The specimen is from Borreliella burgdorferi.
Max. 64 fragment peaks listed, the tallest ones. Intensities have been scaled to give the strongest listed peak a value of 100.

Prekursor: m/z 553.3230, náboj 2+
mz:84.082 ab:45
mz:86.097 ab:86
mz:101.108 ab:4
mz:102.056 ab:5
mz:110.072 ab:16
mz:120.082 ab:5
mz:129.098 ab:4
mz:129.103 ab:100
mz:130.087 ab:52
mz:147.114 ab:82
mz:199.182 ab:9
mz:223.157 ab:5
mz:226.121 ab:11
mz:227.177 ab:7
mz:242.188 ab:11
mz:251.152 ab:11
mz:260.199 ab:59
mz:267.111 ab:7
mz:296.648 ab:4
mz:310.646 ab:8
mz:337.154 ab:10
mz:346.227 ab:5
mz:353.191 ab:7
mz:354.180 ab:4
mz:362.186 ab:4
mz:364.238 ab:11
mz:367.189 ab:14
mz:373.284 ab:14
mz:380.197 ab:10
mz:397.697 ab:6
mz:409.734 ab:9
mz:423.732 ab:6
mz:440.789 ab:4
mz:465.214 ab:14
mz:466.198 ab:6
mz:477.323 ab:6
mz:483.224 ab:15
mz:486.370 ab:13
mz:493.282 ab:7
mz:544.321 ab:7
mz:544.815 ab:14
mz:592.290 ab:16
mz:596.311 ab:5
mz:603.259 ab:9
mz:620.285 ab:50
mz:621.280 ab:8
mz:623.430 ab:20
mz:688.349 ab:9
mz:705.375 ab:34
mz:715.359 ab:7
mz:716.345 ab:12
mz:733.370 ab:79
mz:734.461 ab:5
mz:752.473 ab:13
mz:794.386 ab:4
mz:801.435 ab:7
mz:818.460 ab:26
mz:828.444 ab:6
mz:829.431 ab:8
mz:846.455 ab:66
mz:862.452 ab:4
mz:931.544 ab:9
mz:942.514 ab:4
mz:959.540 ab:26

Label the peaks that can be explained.
y1 +K 147.114; y2 +L 260.199; y3 +I 373.284; y4 +L 486.370; y5 +H 623.430; y6 +E 752.473; y7++ +K 440.789; b3 +[Glu->pyro-Glu]-ENK 354.180; b4 +E 483.224; b5 +H 620.285; b5++ 310.646; b6 +L 733.370; b6++ 367.189; b7 +I 846.455; b7++ 423.732; b8 +L 959.540; y1-H2O 129.103; y1-NH3 130.087; y2-H2O 242.188; y6-H2O 734.461; b3-NH3 337.154; b4-H2O 465.214; b4-NH3 466.198; b5-NH3 603.259; b6-H2O 715.359; b6-NH3 716.345; b7-H2O 828.444; b7-NH3 829.431; b8-NH3 942.514; a5 592.290; a6 705.375; a7 818.460; a8 931.544; p-H2O++ 544.321; p-NH3++ 544.815; int. LI-CO 199.182; int. HL-CO 223.157; int. LI 227.177; int. HL 251.152; int. EH 267.111; int. EHL-H2O 362.186; int. HLI 364.238; int. EHL 380.197; int. HLIL 477.323; int. EHLI 493.282; imm(K-NH3) 84.082; imm(L/I) 86.097; imm(K) 101.108; imm(E) 102.056; imm(H) 110.072; b5 isotope 621.280

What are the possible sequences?
[Glu->pyro-Glu]-ENKEHLILK (confident, 99%)

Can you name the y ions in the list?
y1, y2, y3, y4, y5, y6 and y7.